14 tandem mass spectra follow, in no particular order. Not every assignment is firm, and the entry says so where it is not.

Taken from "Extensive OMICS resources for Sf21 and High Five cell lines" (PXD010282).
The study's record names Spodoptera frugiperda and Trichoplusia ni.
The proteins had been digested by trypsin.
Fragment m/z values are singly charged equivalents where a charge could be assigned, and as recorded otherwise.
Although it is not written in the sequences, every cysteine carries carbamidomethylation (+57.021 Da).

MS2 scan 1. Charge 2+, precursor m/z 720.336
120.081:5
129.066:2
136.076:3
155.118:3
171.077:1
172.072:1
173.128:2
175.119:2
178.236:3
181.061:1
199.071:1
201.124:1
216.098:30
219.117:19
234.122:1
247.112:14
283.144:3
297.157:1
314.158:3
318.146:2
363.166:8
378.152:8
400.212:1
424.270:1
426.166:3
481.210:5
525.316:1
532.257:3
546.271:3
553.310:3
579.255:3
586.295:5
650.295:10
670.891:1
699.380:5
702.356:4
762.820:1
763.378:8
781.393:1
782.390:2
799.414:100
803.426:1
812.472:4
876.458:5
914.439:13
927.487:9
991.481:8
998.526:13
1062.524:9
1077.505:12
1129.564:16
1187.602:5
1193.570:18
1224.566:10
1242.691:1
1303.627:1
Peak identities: y1 175.119; a2 219.117; b2 247.112; b3 378.152; y5 579.255; y6-64 586.295; y6 650.295; y7-64 699.380; y7 763.378; y8 876.458; y9-64 927.487; y9 991.481; y10-64 998.526; y10 1062.524; y11-64 1129.564; y11 1193.570
Peptide matches:
1. M[Oxidation]VMADLLAEM[Oxidation]AGR (firm, 99%)

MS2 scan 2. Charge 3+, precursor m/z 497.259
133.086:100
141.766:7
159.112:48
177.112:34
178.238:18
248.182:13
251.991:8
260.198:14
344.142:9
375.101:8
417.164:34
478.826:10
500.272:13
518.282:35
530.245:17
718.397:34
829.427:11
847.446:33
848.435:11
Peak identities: a2 159.112; y2 260.198; b4 417.164; y4-18 500.272; y4 518.282; b5 530.245; y6 718.397; y7-18 829.427; y7 847.446
Peptide matches:
1. SVDDILESIEELK (firm, 99%)

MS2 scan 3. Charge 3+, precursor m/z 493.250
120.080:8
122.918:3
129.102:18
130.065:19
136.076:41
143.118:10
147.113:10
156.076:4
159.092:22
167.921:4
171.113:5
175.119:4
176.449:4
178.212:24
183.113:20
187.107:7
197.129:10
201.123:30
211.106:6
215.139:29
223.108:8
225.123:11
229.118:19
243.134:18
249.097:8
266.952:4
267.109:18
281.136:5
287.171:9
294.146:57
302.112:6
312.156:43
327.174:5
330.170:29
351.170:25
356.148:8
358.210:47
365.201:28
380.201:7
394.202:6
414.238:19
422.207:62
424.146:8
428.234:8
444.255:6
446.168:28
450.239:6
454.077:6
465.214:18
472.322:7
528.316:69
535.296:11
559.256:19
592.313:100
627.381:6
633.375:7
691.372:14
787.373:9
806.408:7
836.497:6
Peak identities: y1-18 129.102; y1 147.113; imm(W) 159.092; a2 201.123; b2-18 211.106; b2 229.118; y3-64 287.171; y2 294.146; y3 351.170; y4-64 358.210; y4 422.207; internal-SGWD 446.168; y13(3+) 450.239; y6-64 528.316; y5 535.296; y6 592.313; y7-64 627.381; y7 691.372; b7 787.373; y8 806.408
Peptide matches:
1. EVISGWDVGIAGM[Oxidation]K (firm, 99%)

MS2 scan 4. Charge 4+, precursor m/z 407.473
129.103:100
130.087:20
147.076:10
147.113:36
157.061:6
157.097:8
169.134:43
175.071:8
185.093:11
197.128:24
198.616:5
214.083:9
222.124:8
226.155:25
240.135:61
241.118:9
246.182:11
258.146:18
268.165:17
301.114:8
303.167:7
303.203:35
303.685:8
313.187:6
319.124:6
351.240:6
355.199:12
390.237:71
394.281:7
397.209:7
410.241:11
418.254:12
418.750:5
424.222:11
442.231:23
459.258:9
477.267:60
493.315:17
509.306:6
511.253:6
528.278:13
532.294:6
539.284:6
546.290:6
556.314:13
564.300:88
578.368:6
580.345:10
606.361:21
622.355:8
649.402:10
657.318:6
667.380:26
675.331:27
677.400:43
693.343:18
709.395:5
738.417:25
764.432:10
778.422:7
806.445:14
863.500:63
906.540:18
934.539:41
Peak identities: y1-18 129.103; y1-17 130.087; internal-SS-28 147.076; y1 147.113; internal-SS-18 157.061; internal-GV 157.097; internal-PV-28 169.134; internal-SS 175.071; internal-PS 185.093; internal-PV 197.128; internal-PK 226.155; b2-18 240.135; b2-17 241.118; y2 246.182; b2 258.146; internal-PVA 268.165; y3 303.203; internal-SPK 313.187; internal-SSSG 319.124; b3 355.199; y4 390.237; internal-PVAE 397.209; internal-PSPK 410.241; b4-18 424.222; b4 442.231; y5-18 459.258; y5 477.267; internal-PKPVA 493.315; b10(2+) 532.294; b5 539.284; y6-18 546.290; y6 564.300; internal-PSPKPV 606.361; internal-PKPVAE 622.355; b6 667.380; y7-18 675.331; y7 693.343; b7 764.432; b8 863.500; a9 906.540; b9 934.539
Peptide matches:
1. KEPSPKPVAESSSGVK (firm, 99%)

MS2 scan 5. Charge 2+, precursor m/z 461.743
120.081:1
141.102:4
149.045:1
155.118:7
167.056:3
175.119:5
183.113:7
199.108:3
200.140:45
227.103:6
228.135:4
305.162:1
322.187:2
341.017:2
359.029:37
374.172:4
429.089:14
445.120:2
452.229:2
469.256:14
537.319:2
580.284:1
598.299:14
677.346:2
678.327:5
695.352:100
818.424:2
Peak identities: imm(F) 120.081; y1 175.119; internal-PE-28 199.108; a2 200.140; internal-PE 227.103; b2 228.135; y2-17 305.162; y2 322.187; internal-PEF 374.172; y3-17 452.229; y3 469.256; y4-18 580.284; y4 598.299; y5-18 677.346; y5-17 678.327; y5 695.352
Peptide matches:
1. NIPEFFR (good, 90%)

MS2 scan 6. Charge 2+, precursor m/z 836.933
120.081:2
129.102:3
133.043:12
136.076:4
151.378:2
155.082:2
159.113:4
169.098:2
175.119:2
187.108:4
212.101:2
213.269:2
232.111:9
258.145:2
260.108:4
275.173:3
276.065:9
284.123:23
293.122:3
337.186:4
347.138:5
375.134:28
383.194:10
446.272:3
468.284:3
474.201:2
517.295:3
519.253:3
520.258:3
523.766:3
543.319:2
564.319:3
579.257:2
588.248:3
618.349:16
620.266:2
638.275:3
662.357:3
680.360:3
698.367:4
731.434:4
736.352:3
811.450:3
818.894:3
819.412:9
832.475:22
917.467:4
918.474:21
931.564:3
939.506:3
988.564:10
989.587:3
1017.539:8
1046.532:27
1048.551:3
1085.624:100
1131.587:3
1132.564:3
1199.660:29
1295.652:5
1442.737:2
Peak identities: no ion series assigned
Peptide matches: none found

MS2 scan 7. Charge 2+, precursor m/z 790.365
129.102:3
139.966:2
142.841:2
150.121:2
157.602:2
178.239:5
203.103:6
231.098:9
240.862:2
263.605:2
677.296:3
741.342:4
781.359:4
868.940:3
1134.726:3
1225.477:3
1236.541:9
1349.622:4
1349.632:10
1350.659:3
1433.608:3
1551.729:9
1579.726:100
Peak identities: no ion series assigned
Peptide matches: no confident match

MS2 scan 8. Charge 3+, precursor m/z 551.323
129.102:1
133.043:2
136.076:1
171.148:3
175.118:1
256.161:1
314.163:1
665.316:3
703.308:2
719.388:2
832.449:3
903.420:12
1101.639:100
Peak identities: no ion series assigned
Peptide matches: no reliable match

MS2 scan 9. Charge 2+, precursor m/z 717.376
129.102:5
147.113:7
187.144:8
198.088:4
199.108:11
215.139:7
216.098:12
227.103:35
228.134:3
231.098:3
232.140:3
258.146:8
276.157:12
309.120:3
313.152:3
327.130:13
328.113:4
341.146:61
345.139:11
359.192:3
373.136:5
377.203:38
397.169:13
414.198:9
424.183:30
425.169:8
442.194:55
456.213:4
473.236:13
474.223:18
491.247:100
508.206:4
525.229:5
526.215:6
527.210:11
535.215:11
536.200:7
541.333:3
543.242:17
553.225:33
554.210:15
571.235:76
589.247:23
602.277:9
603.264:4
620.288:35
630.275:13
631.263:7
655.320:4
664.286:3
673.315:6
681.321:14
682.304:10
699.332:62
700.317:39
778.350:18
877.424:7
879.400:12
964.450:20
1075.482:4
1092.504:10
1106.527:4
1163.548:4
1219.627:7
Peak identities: no ion series assigned
Peptide matches: no peptide assigned

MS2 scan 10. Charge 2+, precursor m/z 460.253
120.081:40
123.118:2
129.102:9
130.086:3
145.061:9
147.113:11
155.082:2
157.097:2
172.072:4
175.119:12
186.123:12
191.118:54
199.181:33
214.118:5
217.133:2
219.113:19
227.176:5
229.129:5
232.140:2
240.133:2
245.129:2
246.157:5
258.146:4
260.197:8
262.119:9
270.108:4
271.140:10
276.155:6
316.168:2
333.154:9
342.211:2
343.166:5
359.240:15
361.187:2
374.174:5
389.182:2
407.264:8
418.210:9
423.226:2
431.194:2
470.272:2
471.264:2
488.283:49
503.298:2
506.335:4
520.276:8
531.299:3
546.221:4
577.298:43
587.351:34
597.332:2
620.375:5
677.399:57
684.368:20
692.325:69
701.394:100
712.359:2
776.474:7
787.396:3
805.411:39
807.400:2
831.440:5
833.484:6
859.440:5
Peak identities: imm(F) 120.081; y1 175.119; internal-NV-28 186.123; a2 191.118; internal-NV 214.118; b2 219.113; y2-17 229.129; y2 246.157; internal-FN 262.119; b3 333.154; y3-17 342.211; y3 359.240; internal-FNV 361.187; y4-18 470.272; y4 488.283; y5 587.351; y6-17 684.368; y6 701.394; y7-17 831.440
Peptide matches:
1. AFNVEIAR (good, 95%)

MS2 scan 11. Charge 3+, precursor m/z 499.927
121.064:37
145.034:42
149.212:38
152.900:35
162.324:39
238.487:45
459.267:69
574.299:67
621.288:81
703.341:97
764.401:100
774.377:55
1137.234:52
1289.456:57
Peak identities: b4 621.288; y6 764.401
Peptide matches:
1. RFMWLPSYELR (tentative, 60%)

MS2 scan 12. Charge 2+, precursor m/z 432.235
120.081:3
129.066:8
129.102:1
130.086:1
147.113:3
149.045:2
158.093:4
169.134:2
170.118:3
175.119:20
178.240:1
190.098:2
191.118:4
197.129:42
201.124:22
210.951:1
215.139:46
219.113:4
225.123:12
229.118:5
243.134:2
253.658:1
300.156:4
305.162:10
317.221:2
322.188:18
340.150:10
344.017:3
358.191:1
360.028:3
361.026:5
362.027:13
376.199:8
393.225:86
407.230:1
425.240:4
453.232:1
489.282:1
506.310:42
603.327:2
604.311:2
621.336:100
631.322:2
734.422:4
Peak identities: imm(F) 120.081; y1-17 158.093; y1 175.119; internal-AF-28 191.118; internal-ID-28 201.124; a2 215.139; internal-AF 219.113; b2-18 225.123; internal-ID 229.118; b2 243.134; y4(2+) 253.658; internal-DIA 300.156; y2-17 305.162; y2 322.188; b3-18 340.150; y3-17 376.199; y3 393.225; b4-18 453.232; y4-17 489.282; y4 506.310; y5-18 603.327; y5-17 604.311; y5 621.336; y6 734.422
Peptide matches:
1. EIDIAFR (firm, 98%)

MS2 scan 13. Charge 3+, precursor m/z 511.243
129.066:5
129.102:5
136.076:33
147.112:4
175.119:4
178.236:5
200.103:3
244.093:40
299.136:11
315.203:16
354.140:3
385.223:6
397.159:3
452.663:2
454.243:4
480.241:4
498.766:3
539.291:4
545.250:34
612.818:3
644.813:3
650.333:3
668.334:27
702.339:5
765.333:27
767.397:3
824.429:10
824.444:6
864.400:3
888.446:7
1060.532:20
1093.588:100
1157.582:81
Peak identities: no ion series assigned
Peptide matches: no peptide assigned

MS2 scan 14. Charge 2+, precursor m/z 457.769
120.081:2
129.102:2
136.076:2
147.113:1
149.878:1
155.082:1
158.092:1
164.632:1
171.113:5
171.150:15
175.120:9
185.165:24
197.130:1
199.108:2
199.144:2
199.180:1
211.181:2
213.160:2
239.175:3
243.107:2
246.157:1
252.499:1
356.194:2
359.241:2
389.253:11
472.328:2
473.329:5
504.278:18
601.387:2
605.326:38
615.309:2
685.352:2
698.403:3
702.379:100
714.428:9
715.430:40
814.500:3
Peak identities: y1-17 158.092; internal-PT-28 171.113; y1 175.120; a2 185.165; internal-VP 197.130; internal-PT 199.108; b2 213.160; y3 389.253; y4 504.278; y5 605.326; y6-17 685.352; y6 702.379
Peptide matches:
1. LVPTDTLR (good, 90%)